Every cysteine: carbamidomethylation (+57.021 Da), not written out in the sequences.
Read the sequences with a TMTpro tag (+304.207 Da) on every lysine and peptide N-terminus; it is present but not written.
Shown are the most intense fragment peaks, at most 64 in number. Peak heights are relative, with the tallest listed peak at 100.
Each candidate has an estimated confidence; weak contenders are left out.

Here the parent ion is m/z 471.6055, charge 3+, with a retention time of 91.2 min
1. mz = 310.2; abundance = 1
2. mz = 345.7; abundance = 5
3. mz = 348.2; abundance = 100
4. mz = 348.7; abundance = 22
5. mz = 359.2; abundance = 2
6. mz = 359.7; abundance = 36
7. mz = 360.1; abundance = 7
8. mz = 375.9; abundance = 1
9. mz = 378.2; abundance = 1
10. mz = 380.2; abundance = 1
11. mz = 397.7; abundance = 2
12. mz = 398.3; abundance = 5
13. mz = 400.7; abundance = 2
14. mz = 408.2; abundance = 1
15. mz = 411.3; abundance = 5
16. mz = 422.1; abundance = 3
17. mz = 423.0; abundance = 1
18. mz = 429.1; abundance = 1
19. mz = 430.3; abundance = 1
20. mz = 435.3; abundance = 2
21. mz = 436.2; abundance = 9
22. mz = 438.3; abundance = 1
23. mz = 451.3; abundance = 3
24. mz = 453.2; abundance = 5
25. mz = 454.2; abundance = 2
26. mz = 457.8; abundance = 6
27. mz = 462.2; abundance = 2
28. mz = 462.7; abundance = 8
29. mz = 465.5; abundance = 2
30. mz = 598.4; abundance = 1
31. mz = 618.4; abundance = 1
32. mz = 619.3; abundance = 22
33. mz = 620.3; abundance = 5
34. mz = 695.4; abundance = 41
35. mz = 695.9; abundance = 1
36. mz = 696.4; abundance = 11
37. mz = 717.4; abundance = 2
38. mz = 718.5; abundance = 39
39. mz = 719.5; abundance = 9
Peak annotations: 451.3 y3, 695.4 y5, 348.2 y5^2+, 619.3 b3, 718.5 b4, 359.7 b4^2+, 620.3 b3 iso1, 719.5 b4 iso1
Candidate: WAGVPFYLR [0.99]
Modified residues: only the fixed ones
Formula: C64[13C]7H102N14[15N]2O14
Bond coverage: 3 of 8
From protein: Glucose-6-phosphate 1-dehydrogenase (zwf, A0ABY3WP39)
Location: 353-361
Precursor neutral mass: 1411.795 Da

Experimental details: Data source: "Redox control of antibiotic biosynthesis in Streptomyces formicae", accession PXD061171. The sample is from Streptomyces formicae. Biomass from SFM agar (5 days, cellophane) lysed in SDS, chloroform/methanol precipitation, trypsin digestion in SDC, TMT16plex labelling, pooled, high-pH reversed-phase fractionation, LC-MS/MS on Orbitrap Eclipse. Experimental condition: material: whole-cell biomass; medium: SFM agar; time: 5 days growth. Digest: trypsin. Instrument used: Orbitrap Eclipse. Fragmentation used: CID. Fragments were measured at unit resolution, so match them within 0.5 m/z.